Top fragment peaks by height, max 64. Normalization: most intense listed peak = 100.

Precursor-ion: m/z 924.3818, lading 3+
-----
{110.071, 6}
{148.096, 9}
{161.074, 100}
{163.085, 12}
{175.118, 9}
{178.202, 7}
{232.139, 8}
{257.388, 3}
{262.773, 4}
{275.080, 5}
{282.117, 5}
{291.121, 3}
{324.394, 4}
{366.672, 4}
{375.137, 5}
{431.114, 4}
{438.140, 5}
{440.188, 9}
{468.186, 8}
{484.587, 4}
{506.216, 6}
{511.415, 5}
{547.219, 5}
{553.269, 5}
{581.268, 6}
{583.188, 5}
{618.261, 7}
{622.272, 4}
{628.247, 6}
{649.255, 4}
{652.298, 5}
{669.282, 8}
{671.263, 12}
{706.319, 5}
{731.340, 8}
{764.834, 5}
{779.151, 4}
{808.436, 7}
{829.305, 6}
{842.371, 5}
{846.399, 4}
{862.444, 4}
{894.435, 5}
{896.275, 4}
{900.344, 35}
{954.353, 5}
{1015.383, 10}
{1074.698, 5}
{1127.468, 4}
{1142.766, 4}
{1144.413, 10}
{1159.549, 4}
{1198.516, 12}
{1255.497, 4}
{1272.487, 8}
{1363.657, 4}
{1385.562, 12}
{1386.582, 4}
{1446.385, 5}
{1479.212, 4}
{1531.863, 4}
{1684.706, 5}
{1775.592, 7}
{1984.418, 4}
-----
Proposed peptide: (+28.03)-C(+57.02)GESGHLAK(+28.03)DC(+57.02)DLQEDAC(+57.02)YNC(+57.02)GR (90%)
Formula: C109H171N35O42S4; Calculated monoisotopic mass: 2770.1204 Da; Explained intensity: 47%; Cleavages seen: 11 of 22; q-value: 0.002; Measured neutral mass: 2770.124 Da; Order not fixed by the main ion series: C1-E3, S4-D12, N20-C21
Peaks accounted for:
ion	m/z
y1 +R	175.118
y2 +G	232.139
y4 +NC(+57.02)	506.216
y5 +Y	669.282
y6 +C(+57.02)	829.305
y7 +A	900.344
y8 +D	1015.383
y9 +E	1144.413
y10 +Q	1272.487
y11 +L	1385.562
b3 +(+28.03)-C(+57.02)GE	375.137
b12	1386.582
a1	161.074
internal NC(+57.02)	275.080
internal K(+28.03)DC(+57.02)D	547.219
immonium H	110.071

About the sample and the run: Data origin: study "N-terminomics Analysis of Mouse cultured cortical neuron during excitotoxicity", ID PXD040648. Sample: Mus musculus. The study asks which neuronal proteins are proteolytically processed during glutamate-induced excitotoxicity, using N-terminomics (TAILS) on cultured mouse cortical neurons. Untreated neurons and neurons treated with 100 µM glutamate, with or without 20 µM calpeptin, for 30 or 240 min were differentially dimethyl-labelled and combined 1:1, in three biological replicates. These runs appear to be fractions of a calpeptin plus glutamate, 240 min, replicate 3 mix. The sample: strain: C57BL/6; material: primary cortical neurons (embryonic, 7 days in vitro); medium: neurobasal medium with B27; extract: N-terminal peptide enrichment (TAILS); fraction: fraction 2. Peptides were produced with trypsin as the protease. Recorded with HCD fragmentation (instrument: LTQ Orbitrap).